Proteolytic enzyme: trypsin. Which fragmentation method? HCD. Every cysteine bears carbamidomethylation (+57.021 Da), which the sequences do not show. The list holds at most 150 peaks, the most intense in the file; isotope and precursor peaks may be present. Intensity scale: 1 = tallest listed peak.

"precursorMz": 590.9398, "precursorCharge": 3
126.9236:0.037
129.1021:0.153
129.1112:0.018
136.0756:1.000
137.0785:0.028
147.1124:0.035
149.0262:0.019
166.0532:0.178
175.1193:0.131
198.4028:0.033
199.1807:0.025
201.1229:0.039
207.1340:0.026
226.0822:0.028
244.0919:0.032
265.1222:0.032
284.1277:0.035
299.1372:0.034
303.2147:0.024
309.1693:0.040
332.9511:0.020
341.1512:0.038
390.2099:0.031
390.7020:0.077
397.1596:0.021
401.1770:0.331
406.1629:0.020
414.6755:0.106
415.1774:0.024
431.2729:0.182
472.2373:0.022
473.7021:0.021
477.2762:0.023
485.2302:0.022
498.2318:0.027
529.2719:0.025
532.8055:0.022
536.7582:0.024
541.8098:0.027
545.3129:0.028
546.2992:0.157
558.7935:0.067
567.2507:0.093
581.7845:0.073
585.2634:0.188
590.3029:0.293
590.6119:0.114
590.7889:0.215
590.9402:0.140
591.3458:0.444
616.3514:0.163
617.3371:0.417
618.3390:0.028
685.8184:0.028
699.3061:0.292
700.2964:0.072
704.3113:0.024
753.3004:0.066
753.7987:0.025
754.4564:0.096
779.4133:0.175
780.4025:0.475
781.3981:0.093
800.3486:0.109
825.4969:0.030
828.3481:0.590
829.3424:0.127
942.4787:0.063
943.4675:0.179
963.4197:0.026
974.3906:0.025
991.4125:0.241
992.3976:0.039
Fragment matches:
- y1, 175.1193
- y2, 303.2147
- y3, 431.2729
- y4, 546.2992
- y5, 617.3371
- y5++, 309.1693
- y6, 780.4025
- y6++, 390.7020
- y7, 943.4675
- y7++, 472.2373
- y8++, 536.7582
- y11++, 685.8184
- b3, 401.1770
- b4, 498.2318
- b5, 585.2634
- b6, 699.3061
- b7, 828.3481
- b7++, 414.6755
- b8, 991.4125
- y4-NH3, 529.2719
- b5-H2O, 567.2507
- b5-H2O++, 284.1277
- b6-H2O++, 341.1512
- b7-NH3++, 406.1629
- b8-NH3, 974.3906
- a1, 129.1112
- a7, 800.3486
- a8, 963.4197
- prec+++, 590.9402
- internal NE-H2O, 226.0822
- internal NE, 244.0919
- internal PSN, 299.1372
- Y immonium, 136.0756
- Y immonium 13C, 137.0785
- b7++ 13C, 415.1774
- y5 13C, 618.3390
Candidate sequences:
* REDPSNEYYAN(+0.98)QKR [high]
Modifications: deamidation on N11
Intensity explained: 64%
Residues whose order the peaks leave open: R1-D3